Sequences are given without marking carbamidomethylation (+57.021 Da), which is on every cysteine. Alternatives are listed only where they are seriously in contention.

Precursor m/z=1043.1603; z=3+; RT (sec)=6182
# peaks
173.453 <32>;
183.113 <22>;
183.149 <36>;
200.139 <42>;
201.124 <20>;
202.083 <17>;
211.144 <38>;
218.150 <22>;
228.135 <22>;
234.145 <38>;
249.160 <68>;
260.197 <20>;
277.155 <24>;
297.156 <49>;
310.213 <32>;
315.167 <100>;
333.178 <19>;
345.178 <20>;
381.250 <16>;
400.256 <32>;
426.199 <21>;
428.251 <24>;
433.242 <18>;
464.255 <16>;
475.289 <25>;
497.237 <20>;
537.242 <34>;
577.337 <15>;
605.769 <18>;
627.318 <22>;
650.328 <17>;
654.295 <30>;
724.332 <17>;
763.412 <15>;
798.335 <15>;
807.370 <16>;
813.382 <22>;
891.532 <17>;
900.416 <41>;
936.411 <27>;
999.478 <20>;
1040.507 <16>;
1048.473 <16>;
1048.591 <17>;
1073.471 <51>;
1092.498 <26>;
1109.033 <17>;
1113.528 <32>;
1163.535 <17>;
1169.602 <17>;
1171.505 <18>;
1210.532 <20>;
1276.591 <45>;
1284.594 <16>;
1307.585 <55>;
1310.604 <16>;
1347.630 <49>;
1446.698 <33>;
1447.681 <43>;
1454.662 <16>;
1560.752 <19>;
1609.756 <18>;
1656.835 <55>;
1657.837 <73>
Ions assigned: 249.16 [a2]; 1307.59 [y11]; 1073.47 [y9]; 1447.68 [b26++]; 234.15 [y2]; 537.24 [y9++]; 654.30 [y11++]; 936.41 [y8]; 277.16 [b2]; 228.14 [internal-GGL]; 345.18 [y3-NH3]; 1210.53 [y10]; 1560.75 [b15]; 605.77 [y10++]; 433.24 [y4]; 724.33 [b14++]; 1109.03 [y20++]; 1048.47 [b9]; 1454.66 [y12]; 1040.51 [y19++]; 807.37 [y7]; 798.34 [b7]
Match: YLGDSFDIHGGGLDLIFPHHENEMAQSK
Probability correct: 99%
Runners-up: none in contention
Formula: C139H203N37O44S | Monoisotopic mass: 3126.4505 Da | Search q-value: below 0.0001 | Source protein: Cysteine--tRNA ligase (cysS, Q8RIK9) | Residues: 217-244
Looks chimeric with: ISNLPIVAYNVSGEYSMVK (2+, m/z 1042.54): 201.12 [b2]; 315.17 [b3]; 428.25 [b4]; 464.26 [y4]; 627.32 [y5]; 813.38 [y7]; 900.42 [y8]; 999.48 [y9]; 1113.53 [y10]; 1276.59 [y11]; 1347.63 [y12]; 1446.70 [y13]; 1656.84 [y15]

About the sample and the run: The sample originates from Fusobacterium nucleatum subsp. nucleatum ATCC 23726. Sample details: strain: ATCC 23726; material: cells; genome: NZ_CP028109.1. For digestion, trypsin was used. Tandem mass spectra were obtained on Orbitrap Fusion by means of HCD fragmentation.